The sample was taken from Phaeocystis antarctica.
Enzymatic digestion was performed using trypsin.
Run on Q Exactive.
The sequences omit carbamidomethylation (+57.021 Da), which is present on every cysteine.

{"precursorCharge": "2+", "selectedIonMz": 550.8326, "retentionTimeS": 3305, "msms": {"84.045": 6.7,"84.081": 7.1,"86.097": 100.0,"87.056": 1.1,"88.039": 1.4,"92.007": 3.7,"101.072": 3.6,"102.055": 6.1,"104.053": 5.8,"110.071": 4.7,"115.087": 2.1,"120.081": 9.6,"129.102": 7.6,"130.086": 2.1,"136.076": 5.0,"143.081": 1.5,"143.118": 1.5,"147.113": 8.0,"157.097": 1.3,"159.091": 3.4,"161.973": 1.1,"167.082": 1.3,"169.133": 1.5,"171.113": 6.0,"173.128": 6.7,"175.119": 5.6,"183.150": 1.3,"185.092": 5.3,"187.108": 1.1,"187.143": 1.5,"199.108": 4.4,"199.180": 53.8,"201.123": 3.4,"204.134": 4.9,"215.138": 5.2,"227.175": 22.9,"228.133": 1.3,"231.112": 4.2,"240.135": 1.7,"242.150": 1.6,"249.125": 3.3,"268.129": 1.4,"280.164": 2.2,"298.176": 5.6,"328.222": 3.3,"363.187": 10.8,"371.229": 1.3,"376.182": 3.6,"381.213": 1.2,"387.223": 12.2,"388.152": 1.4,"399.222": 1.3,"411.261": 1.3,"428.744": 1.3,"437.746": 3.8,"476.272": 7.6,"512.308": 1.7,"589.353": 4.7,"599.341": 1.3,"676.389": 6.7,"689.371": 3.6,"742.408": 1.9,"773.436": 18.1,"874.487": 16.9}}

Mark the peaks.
{"147.113": "y1 +K", "363.187": "y3 +SE", "476.272": "y4 +I", "589.353": "y5 +I", "676.389": "y6 +S", "773.436": "y7 +P", "387.223": "y7++", "874.487": "y8 +T", "437.746": "y8++", "227.175": "b2 +LI", "328.222": "b3 +T", "512.308": "b5 +PS", "129.102": "y1-H2O", "130.086": "y1-NH3", "428.744": "y8-H2O++", "199.180": "a2", "157.097": "internal PS-CO", "167.082": "internal PS-H2O", "171.113": "internal TP-CO", "173.128": "internal SI-CO", "185.092": "internal PS", "187.143": "internal IT-CO", "199.108": "internal TP", "201.123": "internal SI", "215.138": "internal IT", "280.164": "internal PSI-H2O", "298.176": "internal PSI", "399.222": "internal ITPS", "411.261": "internal PSII", "84.045": "Imm-E-H2O", "84.081": "Imm-K-NH3", "86.097": "Imm-L/I", "102.055": "Imm-E"}

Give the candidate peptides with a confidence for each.
LITPSIISEK
Confidence in the match: very strong, 99%
Alternative assignments: none found

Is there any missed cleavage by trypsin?
It has none.

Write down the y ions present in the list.
y1, y3, y4, y5, y6, y7 and y8.

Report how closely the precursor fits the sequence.
That is an error of +1.6 ppm, since the calculated m/z is 550.8317.